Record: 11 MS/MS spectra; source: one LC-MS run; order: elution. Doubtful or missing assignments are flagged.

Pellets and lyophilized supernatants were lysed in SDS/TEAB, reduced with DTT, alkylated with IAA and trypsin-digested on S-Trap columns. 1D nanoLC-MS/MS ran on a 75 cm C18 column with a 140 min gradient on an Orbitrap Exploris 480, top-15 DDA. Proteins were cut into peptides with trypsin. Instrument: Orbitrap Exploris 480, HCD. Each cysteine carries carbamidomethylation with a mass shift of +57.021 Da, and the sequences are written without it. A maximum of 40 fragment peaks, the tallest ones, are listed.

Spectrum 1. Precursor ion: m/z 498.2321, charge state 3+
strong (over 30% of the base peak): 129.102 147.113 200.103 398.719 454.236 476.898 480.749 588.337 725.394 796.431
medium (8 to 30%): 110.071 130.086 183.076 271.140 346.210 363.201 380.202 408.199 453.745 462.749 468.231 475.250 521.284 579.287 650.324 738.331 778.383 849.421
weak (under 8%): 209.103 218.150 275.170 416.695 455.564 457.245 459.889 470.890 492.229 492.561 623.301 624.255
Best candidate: DM[Oxidation]NKHIDEVM[Oxidation]TK (confidence 90%)
Modified residues: oxidation on M2 and oxidation on M10 | Precursor mass error: +3.1 ppm
Peak identities: 110.071 immonium H, 129.102 y1-H2O, 130.086 y1-NH3, 147.113 y1, 459.889 y11^3+, 476.898 prec-CH4SO^3+, 492.229 prec-H2O^3+, 492.561 prec-NH3^3+, 623.301 y5, 624.255 b5-H2O, 738.331 y6
Apparently also in the isolation window: AQAHIEAGAK, 2+, precursor 498.27. Ions: 200.103 b2, 218.150 y2, 271.140 b3, 275.170 y3, 346.210 y4, 408.199 b4, 475.250 y5, 521.284 b5, 588.337 y6, 650.324 b6, 725.394 y7, 778.383 b8, 796.431 y8, 849.421 b9

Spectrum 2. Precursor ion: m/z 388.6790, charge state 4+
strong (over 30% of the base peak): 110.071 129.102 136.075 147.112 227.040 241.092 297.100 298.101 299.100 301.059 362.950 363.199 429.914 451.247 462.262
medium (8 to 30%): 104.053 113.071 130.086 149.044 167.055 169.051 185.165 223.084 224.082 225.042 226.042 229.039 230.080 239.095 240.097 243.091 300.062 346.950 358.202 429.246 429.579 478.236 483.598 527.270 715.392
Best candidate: YMGM[Oxidation]SNHPEDKVK (confidence 50%) or YM[Oxidation]GMSNHPEDKVK (confidence 40%)
Peak identities under the best match: 104.053 immonium M, 110.071 immonium H, 129.102 y1-H2O, 130.086 y1-NH3, 136.075 immonium Y, 147.112 y1, 358.202 y6^2+, 527.270 y9^2+, 715.392 y6

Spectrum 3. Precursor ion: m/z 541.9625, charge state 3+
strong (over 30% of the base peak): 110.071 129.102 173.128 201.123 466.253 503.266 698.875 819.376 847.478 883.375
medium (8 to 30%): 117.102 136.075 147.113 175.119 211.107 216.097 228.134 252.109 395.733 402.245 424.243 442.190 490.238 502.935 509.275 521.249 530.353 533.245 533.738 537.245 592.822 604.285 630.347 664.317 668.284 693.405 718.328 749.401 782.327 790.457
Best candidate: VQHNNAIGPYKGGIR (confidence 99%)
Modified residues: none | Precursor mass error: +1.0 ppm
Peak identities: 110.071 immonium H, 136.075 immonium Y, 175.119 y1, 211.107 b2-NH3, 228.134 b2, 395.733 y7^2+, 402.245 y4, 424.243 y8^2+, 466.253 y13^3+, 630.347 y12^2+, 664.317 b6, 693.405 y6, 698.875 y13^2+, 790.457 y7, 847.478 y8
Apparently also in the isolation window: SITNM[Oxidation]GGTMR, 2+, precursor 542.25. Ions: 201.123 b2, 521.249 y5, 668.284 y6, 782.327 y7, 883.375 y8

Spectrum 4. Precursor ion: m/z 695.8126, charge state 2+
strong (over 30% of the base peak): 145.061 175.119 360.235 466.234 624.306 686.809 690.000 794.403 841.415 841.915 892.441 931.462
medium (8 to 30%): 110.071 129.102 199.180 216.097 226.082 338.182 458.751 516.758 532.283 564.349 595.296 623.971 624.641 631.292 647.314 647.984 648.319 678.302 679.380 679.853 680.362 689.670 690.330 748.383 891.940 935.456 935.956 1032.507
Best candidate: ENDTHDDIIYR (confidence 99%)
Modified residues: none | Precursor mass error: -3.9 ppm
Peak identities: 110.071 immonium H, 175.119 y1, 216.097 a2, 226.082 b2-H2O, 338.182 y2, 466.234 y7^2+, 516.758 y8^2+, 564.349 y4, 631.292 y10^2+, 679.380 y5, 686.809 prec-H2O^2+, 794.403 y6, 931.462 y7, 1032.507 y8

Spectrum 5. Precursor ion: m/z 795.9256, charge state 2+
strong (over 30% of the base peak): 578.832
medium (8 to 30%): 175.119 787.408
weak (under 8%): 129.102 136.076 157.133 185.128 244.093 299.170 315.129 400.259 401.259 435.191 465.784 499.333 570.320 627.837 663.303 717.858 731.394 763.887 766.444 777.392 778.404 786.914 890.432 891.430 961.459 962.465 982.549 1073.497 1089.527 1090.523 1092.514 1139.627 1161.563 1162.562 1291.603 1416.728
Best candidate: VGYDPEFGARPVKR (confidence 90%)
Modified residues: none | Precursor mass error: +3.3 ppm
Peak identities: 129.102 a2, 136.076 immonium Y, 175.119 y1, 435.191 b4, 465.784 y8^2+, 499.333 y4, 570.320 y10-NH3^2+, 578.832 y10^2+, 627.837 y11-NH3^2+, 786.914 prec-H2O^2+, 787.408 prec-NH3^2+, 1092.514 b10, 1139.627 y10-NH3, 1416.728 b13

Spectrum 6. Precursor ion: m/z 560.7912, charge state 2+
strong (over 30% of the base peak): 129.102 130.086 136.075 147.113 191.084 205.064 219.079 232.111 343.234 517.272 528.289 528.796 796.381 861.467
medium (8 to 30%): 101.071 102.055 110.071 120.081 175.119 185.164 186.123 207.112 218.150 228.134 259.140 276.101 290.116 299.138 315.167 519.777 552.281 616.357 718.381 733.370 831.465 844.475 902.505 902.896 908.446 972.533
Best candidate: M[Oxidation]AALM[Oxidation]EVPVK (confidence 99%)
Modified residues: oxidation on M1 and oxidation on M5 | Precursor mass error: +0.9 ppm
Peak identities: 102.055 immonium E, 129.102 y1-H2O, 130.086 y1-NH3, 147.113 y1, 191.084 a2, 219.079 b2, 290.116 b3, 343.234 y3, 552.281 prec-NH3^2+, 718.381 y6, 831.465 y7, 902.505 y8

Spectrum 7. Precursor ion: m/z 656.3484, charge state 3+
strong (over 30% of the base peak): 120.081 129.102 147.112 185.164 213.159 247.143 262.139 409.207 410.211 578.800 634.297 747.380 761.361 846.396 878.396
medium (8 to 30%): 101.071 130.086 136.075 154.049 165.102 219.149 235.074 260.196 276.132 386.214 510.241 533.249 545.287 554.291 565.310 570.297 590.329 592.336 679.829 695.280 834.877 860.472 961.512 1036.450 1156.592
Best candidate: LKDAHPGSTVTILTM[Oxidation]GPGR (confidence 90%)
Modified residues: oxidation on M15 | Precursor mass error: -3.7 ppm
Peak identities: 165.102 y3^2+, 386.214 y4, 533.249 y5, 545.287 b11-H2O^2+, 554.291 b11^2+, 565.310 b5, 570.297 y6-CH4SO, 634.297 y6, 747.380 y7, 860.472 y8, 961.512 y9

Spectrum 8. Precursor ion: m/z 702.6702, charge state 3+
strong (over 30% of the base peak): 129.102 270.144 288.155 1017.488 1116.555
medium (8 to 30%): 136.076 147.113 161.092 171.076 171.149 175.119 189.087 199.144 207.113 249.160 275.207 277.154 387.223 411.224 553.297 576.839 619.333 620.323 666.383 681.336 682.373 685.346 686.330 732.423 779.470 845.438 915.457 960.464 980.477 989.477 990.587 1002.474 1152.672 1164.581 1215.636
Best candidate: M[Oxidation]ECEMEKPYILIYDKK (confidence 70%) or MECEM[Oxidation]EKPYILIYDKK (confidence 15%)
Peak identities under the best match: 129.102 y1-H2O, 136.076 immonium Y, 147.113 y1, 275.207 y2, 277.154 y4^2+, 553.297 y4, 576.839 y9^2+, 666.383 y5, 681.336 prec-CH4SO^3+, 779.470 y6, 915.457 y14^2+, 1152.672 y9

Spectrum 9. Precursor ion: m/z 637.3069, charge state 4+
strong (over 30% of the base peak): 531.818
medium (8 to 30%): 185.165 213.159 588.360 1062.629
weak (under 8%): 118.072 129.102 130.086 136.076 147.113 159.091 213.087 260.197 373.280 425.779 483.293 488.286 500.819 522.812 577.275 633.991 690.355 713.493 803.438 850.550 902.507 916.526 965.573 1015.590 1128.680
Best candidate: GAWM[Oxidation]ANPAMVQIHPTCIPVHGDK (confidence 30%) or GAWMANPAM[Oxidation]VQIHPTCIPVHGDK (confidence 30%) or CAGPCVGLQSHEDYLKNIDEIK (confidence 10%)
Peak identities under the best match: 129.102 y1-H2O, 130.086 y1-NH3, 147.113 y1, 159.091 immonium W, 633.991 y17^3+
Apparently also in the isolation window: VLPDHNLLLIK, 2+, precursor 637.89. Ions: 213.159 b2, 260.197 y2, 373.280 y3, 713.493 y6, 850.550 y7, 902.507 b8, 965.573 y8, 1015.590 b9, 1062.629 y9, 1128.680 b10

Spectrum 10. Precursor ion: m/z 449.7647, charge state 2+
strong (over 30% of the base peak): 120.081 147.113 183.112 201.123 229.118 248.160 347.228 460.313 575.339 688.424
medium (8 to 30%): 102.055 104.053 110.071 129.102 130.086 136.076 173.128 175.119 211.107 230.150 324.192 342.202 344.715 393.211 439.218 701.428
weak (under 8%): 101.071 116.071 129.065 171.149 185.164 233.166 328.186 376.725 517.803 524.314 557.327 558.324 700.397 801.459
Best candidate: [Gln->pyro-Glu]-QVLDIVTK (confidence 99%)
Modified residues: cyclisation to pyroglutamate on the N-terminus | Precursor mass error: -2.5 ppm
Peak identities: 101.071 immonium Q, 129.102 y1-H2O, 130.086 y1-NH3, 147.113 y1, 173.128 int. VT-CO, 183.112 a2, 201.123 int. VT, 211.107 b2, 229.118 int. LD, 230.150 y2-H2O, 248.160 y2, 324.192 b3, 328.186 int. VLD, 342.202 int. LDI, 344.715 y6^2+, 347.228 y3, 439.218 b4, 460.313 y4, 557.327 y5-H2O, 575.339 y5, 688.424 y6

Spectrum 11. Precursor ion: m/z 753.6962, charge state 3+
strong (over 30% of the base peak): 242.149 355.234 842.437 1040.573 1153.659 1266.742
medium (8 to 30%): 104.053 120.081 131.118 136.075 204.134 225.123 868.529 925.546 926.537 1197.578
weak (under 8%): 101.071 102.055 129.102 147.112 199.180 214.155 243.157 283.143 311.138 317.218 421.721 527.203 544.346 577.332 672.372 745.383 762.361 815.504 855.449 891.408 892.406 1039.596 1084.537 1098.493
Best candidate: ETENALCLMLNQPAQEIER (confidence 60%)
Peak identities: 101.071 immonium Q, 102.055 a1, 104.053 immonium M, 421.721 y7^2+, 527.203 b5-H2O, 745.383 y6, 842.437 y7, 1084.537 y9